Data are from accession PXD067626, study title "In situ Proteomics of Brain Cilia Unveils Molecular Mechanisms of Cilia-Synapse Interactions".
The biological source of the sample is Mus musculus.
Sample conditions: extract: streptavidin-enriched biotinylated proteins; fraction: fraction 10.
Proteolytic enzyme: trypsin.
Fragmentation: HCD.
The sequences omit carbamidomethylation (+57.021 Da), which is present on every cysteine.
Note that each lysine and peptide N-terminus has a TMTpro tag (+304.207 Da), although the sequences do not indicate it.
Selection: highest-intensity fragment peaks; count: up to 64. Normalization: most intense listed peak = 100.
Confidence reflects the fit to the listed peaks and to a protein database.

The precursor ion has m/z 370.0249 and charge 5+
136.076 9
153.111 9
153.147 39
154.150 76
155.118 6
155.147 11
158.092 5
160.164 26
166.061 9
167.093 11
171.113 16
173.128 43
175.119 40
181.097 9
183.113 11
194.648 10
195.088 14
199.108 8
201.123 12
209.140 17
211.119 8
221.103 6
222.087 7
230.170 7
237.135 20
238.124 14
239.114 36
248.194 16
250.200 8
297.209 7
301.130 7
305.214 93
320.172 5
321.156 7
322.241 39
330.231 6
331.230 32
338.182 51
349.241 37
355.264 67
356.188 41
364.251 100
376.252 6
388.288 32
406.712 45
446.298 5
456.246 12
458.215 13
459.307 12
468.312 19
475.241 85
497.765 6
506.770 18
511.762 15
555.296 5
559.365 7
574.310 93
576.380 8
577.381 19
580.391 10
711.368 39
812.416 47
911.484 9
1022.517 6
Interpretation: KPTVTHVHYR - 0.99
PTMs: only the fixed ones
Calculated monoisotopic mass: 1845.0870 Da
Bond coverage: 9 of 9
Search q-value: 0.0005
Protein: Acyl-CoA:lysophosphatidylglycerol acyltransferase 1 (Lpgat1, Q91YX5)
Position in protein: 276-285
Species: Mus musculus
Measured neutral mass: 1845.088 Da
Order not fixed by the main ion series: none
What each peak is:
tag ion 305.214
y4 574.310
y3 475.241
y2 338.182
y6 812.416
y6++ 406.712
y5++ 356.188
y1 175.119
y5 711.368
b3++ 468.312
y8++ 506.770
y3++ 238.124
y3-NH3 458.215
y7++ 456.246
b3-H2O++ 459.307
immonium Y 136.076
y7 911.484
b5-H2O++ 559.365
y2-NH3 321.156
y8-H2O++ 497.765
y1-NH3 158.092
y9++ 555.296
y2-H2O 320.172